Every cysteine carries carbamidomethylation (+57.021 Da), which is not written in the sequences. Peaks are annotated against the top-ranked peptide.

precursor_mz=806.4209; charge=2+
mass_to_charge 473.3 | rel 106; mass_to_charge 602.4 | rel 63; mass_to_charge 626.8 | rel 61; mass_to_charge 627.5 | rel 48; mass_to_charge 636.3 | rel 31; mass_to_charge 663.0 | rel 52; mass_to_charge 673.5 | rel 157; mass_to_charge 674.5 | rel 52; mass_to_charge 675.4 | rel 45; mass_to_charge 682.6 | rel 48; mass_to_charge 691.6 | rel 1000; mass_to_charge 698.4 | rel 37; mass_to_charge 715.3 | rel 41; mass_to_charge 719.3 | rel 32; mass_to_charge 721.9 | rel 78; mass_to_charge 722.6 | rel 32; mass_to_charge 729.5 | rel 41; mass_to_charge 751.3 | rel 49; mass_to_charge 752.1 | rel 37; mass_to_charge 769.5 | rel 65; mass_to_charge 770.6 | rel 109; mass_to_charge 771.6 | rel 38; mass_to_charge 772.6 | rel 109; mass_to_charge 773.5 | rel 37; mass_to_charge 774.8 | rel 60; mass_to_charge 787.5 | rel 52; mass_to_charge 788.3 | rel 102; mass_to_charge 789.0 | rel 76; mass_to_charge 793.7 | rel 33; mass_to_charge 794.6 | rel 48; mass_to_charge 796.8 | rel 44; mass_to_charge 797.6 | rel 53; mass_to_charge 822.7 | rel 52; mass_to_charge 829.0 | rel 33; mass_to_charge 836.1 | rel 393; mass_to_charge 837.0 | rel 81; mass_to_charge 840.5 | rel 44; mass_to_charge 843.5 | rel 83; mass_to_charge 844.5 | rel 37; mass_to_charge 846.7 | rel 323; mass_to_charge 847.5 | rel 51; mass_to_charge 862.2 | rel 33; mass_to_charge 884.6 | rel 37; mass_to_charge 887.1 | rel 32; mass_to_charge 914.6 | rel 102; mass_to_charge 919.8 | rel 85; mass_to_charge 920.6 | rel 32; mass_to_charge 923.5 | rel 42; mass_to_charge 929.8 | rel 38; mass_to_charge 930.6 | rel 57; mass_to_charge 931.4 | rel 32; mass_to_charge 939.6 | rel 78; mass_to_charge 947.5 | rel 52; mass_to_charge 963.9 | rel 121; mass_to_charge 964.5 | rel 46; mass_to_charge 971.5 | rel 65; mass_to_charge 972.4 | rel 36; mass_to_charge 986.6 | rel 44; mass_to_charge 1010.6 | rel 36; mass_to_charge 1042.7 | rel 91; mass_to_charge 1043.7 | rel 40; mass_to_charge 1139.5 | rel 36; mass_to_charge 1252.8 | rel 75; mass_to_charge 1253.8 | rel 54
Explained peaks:
473.3  y4
602.4  y5
673.5  y6
772.6  y7
843.5  y8
914.6  y9
1042.7  y10
691.6  y13^2
698.4  b6
769.5  b7
840.5  b8
939.6  b9
1010.6  b10
1139.5  b11
674.5  y6 13C
773.5  y7 13C
844.5  y8 13C
1043.7  y10 13C
Top hit: TEPELQAAVAEAVQR
How sure: confident
Mods: none; Formula: C68H114N20O25; Share of listed intensity explained: 42%; Source protein: pyruvate decarboxylase (CHLRE_03g165700v5, A0A2K3DWR0); Precursor neutral mass: 1610.827 Da; Residues the ladder does not order: T1-E2, P3-L5, A12-R15

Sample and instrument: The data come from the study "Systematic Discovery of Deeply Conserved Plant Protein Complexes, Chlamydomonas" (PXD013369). Source species: Chlamydomonas reinhardtii. Sample details: run type: fraction series; strain: UTEX 2337 (cell wall-less); material: whole cells; extract: nuclear extract (CelLytic PN kit); method: size exclusion fractionation (BioSep-SEC-s4000), Orbitrap Fusion; fraction: 27. Protease: trypsin. Fragment m/z values are accurate only to about 0.5.